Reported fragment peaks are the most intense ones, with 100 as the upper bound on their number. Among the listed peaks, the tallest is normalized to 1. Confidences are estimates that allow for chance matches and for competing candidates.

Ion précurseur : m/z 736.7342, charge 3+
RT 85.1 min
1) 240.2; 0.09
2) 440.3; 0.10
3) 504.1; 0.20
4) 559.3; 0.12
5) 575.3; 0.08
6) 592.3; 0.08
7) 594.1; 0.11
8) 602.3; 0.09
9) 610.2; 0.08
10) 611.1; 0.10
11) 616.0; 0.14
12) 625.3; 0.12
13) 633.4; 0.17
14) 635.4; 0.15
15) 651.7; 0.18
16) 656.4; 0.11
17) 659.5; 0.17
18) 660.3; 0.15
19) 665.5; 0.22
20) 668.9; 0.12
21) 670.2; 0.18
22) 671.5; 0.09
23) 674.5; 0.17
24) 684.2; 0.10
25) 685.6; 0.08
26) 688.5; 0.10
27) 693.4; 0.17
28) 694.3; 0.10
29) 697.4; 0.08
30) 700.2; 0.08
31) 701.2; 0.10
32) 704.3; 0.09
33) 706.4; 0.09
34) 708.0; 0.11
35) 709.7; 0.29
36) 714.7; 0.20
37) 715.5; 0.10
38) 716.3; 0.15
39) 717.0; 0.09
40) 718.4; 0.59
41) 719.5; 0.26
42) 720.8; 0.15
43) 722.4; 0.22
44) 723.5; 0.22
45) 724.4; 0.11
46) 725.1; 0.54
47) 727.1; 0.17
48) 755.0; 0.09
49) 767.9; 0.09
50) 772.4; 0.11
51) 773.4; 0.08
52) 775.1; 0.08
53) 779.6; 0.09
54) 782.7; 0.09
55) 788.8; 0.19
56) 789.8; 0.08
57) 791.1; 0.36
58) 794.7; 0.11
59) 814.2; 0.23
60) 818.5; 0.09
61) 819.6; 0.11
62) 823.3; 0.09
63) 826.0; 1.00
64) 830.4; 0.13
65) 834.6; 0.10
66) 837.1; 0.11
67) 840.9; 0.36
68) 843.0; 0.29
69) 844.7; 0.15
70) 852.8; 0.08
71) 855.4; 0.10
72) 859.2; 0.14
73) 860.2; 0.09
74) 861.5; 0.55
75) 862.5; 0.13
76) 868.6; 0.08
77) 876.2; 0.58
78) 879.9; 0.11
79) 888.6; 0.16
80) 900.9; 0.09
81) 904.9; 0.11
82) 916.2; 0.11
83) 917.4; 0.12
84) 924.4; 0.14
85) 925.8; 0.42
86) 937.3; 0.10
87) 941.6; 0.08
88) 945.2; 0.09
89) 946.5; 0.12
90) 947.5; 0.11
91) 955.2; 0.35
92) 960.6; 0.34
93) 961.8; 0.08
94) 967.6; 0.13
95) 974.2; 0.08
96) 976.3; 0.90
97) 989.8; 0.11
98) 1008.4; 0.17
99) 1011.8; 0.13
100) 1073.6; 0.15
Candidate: EKTVAVLEHQLVEVEETVR (0.99)
PTMs: none
Monoisotopic mass: 2207.1798 Da
Precursor mass error: +0.5 ppm
Intensity explained: 28%
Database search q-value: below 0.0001
Observed mass: 2207.181 Da
Stretches of unproven order: E1-K2, L7-E8, H9-Q10, E13-V14, E15-R19
Labelled peaks:
mz,ion
976.3,y17²⁺
876.2,y15²⁺
861.5,y7
925.8,y16²⁺
840.9,y14²⁺
791.1,y13²⁺
960.6,y8
504.1,y4 or b9²⁺
788.8,b14²⁺
670.2,y11²⁺
633.4,y5
674.5,b12²⁺
1073.6,y9
862.5,y7 isotope
440.3,b4-H2O

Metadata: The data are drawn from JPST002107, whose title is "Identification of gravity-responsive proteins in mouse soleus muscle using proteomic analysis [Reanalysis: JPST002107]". The sample was sourced from Mus musculus. Conditions of this sample: strain: C57BL/6J; material: soleus muscle; treatment: hypergravity. The proteins had been digested by trypsin. Tandem mass spectra were obtained on LTQ Orbitrap Elite. Fragment tolerance: 0.5 m/z.